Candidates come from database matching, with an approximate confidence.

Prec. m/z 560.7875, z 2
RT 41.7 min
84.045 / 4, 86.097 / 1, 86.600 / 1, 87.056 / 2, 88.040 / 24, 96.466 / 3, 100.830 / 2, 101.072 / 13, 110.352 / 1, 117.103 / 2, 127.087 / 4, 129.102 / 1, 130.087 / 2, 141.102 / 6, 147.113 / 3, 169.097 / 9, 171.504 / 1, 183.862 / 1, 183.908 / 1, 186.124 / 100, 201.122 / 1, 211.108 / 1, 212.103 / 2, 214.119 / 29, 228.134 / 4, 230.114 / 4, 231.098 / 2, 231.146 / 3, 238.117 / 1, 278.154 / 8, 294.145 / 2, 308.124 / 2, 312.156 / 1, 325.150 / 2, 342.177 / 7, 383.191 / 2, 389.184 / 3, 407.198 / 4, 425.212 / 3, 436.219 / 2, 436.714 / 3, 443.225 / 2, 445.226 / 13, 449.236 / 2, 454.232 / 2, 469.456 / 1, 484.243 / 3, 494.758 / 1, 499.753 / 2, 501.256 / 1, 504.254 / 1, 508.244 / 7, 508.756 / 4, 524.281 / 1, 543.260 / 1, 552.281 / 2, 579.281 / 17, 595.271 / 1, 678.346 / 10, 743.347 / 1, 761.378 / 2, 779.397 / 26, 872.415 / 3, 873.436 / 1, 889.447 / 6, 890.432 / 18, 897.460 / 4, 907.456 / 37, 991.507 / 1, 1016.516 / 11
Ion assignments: 147.113 is y1; 278.154 is y2; 407.198 is y3; 508.244 is y4; 579.281 is y5; 678.346 is y6; 779.397 is y7; 907.456 is y8; 454.232 is y8²⁺; 214.119 is b2; 342.177 is b3; 443.225 is b4; 129.102 is y1-H2O; 130.087 is y1-NH3; 389.184 is y3-H2O; 889.447 is y8-H2O; 890.432 is y8-NH3; 445.226 is y8-H2O²⁺; 494.758 is y9-H2O²⁺; 325.150 is b3-NH3; 425.212 is b4-H2O; 524.281 is b5-H2O; 87.056 is a1; 186.124 is a2; 201.122 is internal TV; 212.103 is internal QT-H2O; 228.134 is internal VQ; 230.114 is internal QT; 231.098 is internal TE; 84.045 is imm E-H2O; 101.072 is imm Q
Best hit: NVQTVATEMK [almost certain, 99%]
Monoisotopic mass: 1119.5594 Da
Bond coverage: 8 of 9
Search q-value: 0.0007
From protein: ATP synthase subunit b (WBGene00089743, A0A454Y653)
Species: Pristionchus pacificus
Order taken from the database: N1-V2

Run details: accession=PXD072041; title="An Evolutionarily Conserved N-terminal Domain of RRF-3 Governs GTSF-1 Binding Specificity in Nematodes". Organisms in this study: Caenorhabditis briggsae and Pristionchus pacificus. Conditions of this sample: material: whole animals (gravid adults); genotype: wild type; treatment: IgG control (rabbit IgG); time: adult; extract: immunoprecipitation. The digestion used trypsin. Instrument = Q Exactive Plus; fragmentation = HCD.